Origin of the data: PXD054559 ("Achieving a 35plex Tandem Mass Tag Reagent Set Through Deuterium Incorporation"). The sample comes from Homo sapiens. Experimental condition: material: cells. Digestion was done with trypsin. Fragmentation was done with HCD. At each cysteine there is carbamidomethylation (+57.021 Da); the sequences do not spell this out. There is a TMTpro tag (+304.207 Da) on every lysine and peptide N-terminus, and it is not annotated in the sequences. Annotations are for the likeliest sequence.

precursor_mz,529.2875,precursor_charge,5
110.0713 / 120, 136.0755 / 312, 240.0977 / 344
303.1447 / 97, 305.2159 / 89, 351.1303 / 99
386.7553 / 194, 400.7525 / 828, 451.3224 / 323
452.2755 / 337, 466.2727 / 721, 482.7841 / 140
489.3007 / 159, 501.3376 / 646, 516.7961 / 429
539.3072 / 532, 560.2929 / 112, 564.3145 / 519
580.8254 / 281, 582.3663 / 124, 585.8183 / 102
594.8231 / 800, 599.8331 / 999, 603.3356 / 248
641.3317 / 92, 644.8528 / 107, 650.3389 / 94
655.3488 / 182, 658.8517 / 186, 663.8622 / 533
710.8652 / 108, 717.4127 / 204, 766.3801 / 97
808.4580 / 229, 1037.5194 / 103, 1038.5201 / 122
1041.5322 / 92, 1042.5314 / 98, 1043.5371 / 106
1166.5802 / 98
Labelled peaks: [(451.32, "y1+ +K"), (582.37, "y2+ +M"), (808.46, "y4+ +PE"), (482.78, "y5++ +R"), (564.31, "y6++ +Y"), (599.83, "y7++ +A"), (663.86, "y8++ +Q"), (400.75, "b4++"), (466.27, "b5++ +M"), (594.82, "b7++ +EQ"), (658.85, "b8++ +Q"), (655.35, "y8-NH3++"), (585.82, "b7-H2O++"), (650.34, "b8-NH3++"), (136.08, "Imm-Y"), (305.22, "whole tag")]
Sequence: RPLEMEQQQAYRPEMK
Assignment confidence: 99%
Calculated monoisotopic mass: 2641.3966 Da
Intensity explained: 56%
Backbone bonds with an ion: 10 of 15
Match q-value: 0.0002
Protein match: Heterogeneous nuclear ribonucleoprotein U-like protein 1 (HNRNPUL1, Q9BUJ2)
Residues: 127-142
Organism: Homo sapiens